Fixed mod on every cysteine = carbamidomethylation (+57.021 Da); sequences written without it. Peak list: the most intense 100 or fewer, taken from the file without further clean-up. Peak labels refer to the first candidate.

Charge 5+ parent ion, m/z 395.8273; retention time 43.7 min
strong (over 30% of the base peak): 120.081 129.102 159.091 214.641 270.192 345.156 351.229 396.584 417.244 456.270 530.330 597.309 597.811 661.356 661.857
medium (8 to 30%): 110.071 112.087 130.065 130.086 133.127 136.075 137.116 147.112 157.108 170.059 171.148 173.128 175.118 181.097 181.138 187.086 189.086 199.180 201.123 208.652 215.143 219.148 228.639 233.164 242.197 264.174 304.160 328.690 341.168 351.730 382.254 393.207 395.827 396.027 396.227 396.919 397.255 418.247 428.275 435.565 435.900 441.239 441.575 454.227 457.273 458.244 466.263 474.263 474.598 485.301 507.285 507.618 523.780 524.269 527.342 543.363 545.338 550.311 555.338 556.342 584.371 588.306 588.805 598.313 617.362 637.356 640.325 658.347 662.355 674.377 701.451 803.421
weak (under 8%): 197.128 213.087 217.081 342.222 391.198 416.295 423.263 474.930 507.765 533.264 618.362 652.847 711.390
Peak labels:
147.112,y1
416.295,y3
208.652,y3^2+
545.338,y4
674.377,y5
803.421,y6
466.263,y7^2+
523.780,y8^2+
597.309,y9^2+
661.356,y10^2+
441.239,y10^3+
474.263,y11^3+
507.285,y12^3+
270.192,b2
456.270,b3
228.639,b3^2+
555.338,b4
129.102,y1-H2O
130.086,y1-NH3
328.690,y5-H2O^2+
393.207,y6-H2O^2+
588.306,y9-H2O^2+
652.847,y10-NH3^2+
242.197,a2
428.275,a3
527.342,a4
395.827,precursor^5+
391.198,internal KFD
112.087,immonium R-NH3
120.081,immonium F
159.091,immonium W
396.027,precursor^5+ M+1
396.227,precursor^5+ M+2
441.575,y10^3+ M+1
457.273,b3 M+1
474.598,y11^3+ M+1
474.930,y11^3+ M+2
507.618,y12^3+ M+1
556.342,b4 M+1
588.805,y9-H2O^2+ M+1
597.811,y9^2+ M+1
598.313,y9^2+ M+2
661.857,y10^2+ M+1
662.355,y10^2+ M+2
Best candidate: RLWVVKFDKEEEIRK (near certain, 99%)
Mods: none | Formula: C91H147N25O24 | Theoretical neutral mass: 1974.1051 Da | Error: -2.5 ppm | Explained intensity: 49% | Bond coverage: 12 of 14 | Species: Homo sapiens | Observed mass: 1974.100 Da

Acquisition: The sample is from Homo sapiens. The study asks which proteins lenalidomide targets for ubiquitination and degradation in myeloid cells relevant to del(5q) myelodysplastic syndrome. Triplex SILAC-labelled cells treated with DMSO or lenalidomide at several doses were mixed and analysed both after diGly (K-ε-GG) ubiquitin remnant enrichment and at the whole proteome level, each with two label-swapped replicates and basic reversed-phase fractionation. The sample: extract: whole proteome; method: triplex SILAC (light/medium/heavy), basic reversed-phase fractionation, Q Exactive; silac mix: light lenalidomide 1 uM, medium lenalidomide 10 uM, heavy DMSO; fraction: 16. The proteins underwent trypsin digestion. The experiment used HCD for fragmentation.